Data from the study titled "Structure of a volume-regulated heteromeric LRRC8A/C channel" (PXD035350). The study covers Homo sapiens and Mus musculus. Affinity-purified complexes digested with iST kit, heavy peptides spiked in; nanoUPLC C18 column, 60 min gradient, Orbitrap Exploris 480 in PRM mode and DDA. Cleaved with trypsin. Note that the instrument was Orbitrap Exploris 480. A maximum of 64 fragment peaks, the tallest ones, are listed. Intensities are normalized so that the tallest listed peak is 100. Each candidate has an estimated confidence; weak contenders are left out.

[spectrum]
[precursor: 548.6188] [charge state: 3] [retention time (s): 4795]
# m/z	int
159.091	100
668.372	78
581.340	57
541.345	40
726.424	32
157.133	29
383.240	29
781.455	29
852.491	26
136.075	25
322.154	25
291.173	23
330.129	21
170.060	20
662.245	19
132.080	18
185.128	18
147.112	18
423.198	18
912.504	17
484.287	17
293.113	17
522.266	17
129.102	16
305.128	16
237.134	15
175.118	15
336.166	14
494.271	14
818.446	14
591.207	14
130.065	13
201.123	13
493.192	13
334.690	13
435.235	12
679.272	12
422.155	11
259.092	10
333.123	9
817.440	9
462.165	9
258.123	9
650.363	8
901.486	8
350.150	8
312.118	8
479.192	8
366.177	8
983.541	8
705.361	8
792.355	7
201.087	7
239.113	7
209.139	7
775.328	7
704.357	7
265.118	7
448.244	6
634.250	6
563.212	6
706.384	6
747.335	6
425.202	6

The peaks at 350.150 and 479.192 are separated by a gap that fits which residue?
Gap 129.042: glutamate (E), residue mass 129.043.

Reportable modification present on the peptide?
No reportable modification.

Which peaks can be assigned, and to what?
m/z 147.112: y1
m/z 383.240: y3
m/z 484.287: y4
m/z 581.340: y5
m/z 291.173: y5^2
m/z 668.372: y6
m/z 334.690: y6^2
m/z 781.455: y7
m/z 852.491: y8
m/z 350.150: b2
m/z 479.192: b3
m/z 679.272: b5
m/z 792.355: b6
m/z 129.102: y1-H2O
m/z 650.363: y6-H2O
m/z 322.154: a2
m/z 201.087: EA internal
m/z 201.123: IS internal
m/z 209.139: HV-CO internal
m/z 237.134: HV internal
m/z 239.113: TH internal
m/z 259.092: EE internal
m/z 265.118: YE-CO internal
m/z 293.113: YE internal
m/z 312.118: EEA-H2O internal
m/z 330.129: EEA internal
m/z 336.166: PTH internal
m/z 422.155: YEE internal
m/z 423.198: SPTH internal
m/z 435.235: PTHV internal
m/z 493.192: YEEA internal
m/z 136.075: immonium Y
m/z 159.091: immonium W

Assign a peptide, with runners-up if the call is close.
WYEEALAISPTHVK (prob. 0.99)
Likely also present: LAWGQPVGLR/2 at m/z 548.82, with y1 175.118, b2 185.128, y5 541.345, y7 726.424, y8 912.504, y9 983.541